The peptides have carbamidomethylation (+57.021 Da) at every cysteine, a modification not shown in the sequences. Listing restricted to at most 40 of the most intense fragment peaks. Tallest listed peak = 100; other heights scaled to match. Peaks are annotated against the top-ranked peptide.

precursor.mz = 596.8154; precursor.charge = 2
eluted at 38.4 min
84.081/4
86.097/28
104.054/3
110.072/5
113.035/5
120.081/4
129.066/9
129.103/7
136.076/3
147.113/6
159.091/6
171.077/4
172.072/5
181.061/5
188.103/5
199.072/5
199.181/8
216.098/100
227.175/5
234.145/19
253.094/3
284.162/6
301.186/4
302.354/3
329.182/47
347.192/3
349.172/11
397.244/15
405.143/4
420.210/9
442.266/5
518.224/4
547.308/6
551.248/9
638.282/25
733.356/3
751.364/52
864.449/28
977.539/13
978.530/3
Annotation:
147.113 → y1
234.145 → y2
349.172 → y3
420.210 → y4
551.248 → y5
638.282 → y6
751.364 → y7
864.449 → y8
977.539 → y9
216.098 → b2
329.182 → b3
442.266 → b4
129.103 → y1-H2O
733.356 → y7-H2O
199.072 → b2-NH3
188.103 → a2
301.186 → a3
199.181 → internal-LI-CO
227.175 → internal-LI
405.143 → internal-SMAD
84.081 → imm K-NH3
86.097 → imm L/I
104.054 → imm M
Candidates:
* TNLILSMADSK (99%)
Modifications: none | Calculated mass: 1191.6169 Da | Precursor mass error: -0.6 ppm | Bonds covered: 9 of 10 | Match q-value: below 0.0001 | Organism: Giardia duodenalis | Measured neutral mass: 1191.616 Da

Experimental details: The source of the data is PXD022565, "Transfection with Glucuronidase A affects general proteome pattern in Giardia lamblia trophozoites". Species: Giardia duodenalis assemblage B. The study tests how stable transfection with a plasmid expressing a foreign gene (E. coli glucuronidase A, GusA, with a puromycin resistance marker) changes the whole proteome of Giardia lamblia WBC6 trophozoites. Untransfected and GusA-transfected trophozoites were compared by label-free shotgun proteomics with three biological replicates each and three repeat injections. Recorded for this sample: strain: WBC6; material: trophozoites; genotype: wild type (untransfected); medium: modified TYI-S-33. enzyme=trypsin. Instrument: Q Exactive HF, HCD.